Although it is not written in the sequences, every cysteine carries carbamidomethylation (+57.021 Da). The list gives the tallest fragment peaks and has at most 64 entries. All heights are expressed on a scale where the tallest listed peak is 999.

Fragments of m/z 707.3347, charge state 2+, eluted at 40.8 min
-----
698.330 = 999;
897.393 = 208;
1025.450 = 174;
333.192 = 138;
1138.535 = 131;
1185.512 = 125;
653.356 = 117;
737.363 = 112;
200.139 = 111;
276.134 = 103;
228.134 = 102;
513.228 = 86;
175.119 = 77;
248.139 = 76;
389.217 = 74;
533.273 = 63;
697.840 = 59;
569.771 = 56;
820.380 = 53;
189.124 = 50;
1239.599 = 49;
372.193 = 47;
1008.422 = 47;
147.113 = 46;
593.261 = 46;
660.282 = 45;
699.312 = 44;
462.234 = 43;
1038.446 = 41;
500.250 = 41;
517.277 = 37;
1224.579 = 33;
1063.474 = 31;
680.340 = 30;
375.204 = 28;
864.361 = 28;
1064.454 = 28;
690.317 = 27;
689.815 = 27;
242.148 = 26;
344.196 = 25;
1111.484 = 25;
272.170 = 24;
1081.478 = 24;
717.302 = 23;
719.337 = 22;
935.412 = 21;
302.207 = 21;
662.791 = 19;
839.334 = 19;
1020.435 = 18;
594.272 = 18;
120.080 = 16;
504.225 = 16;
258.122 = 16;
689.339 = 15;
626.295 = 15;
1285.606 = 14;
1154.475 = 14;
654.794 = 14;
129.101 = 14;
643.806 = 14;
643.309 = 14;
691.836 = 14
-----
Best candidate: QFIQCGFAEWK (prob. 0.99)
Mods: only the fixed ones
Chemical formula: C66H92N16O17S
Matched intensity: 69%
Neutral mass: 1412.655 Da
Order taken from the database: none
Fragment assignments: [(147.113, "y_1"), (333.192, "y_2"), (462.234, "y_3"), (533.273, "y_4"), (680.340, "y_5"), (737.363, "y_6"), (897.393, "y_7"), (1025.450, "y_8"), (513.228, "y_8(2+)"), (1138.535, "y_9"), (569.771, "y_9(2+)"), (1285.606, "y_10"), (643.309, "y_10(2+)"), (276.134, "b_2"), (389.217, "b_3"), (517.277, "b_4"), (1081.478, "b_9"), (129.101, "y_1-H2O"), (1008.422, "y_8-NH3"), (504.225, "y_8-H2O(2+)"), (258.122, "b_2-H2O"), (372.193, "b_3-NH3"), (500.250, "b_4-NH3"), (660.282, "b_5-NH3"), (717.302, "b_6-NH3"), (935.412, "b_8-NH3"), (1063.474, "b_9-H2O"), (1064.454, "b_9-NH3"), (248.139, "a_2"), (698.330, "prec-H2O(2+)"), (242.148, "int IQ"), (120.080, "immonium F"), (643.806, "y_10(2+) iso1")]

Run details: Sample details: run type: standard. Precursor fragmentation: HCD. Sample: chemically synthesised peptides.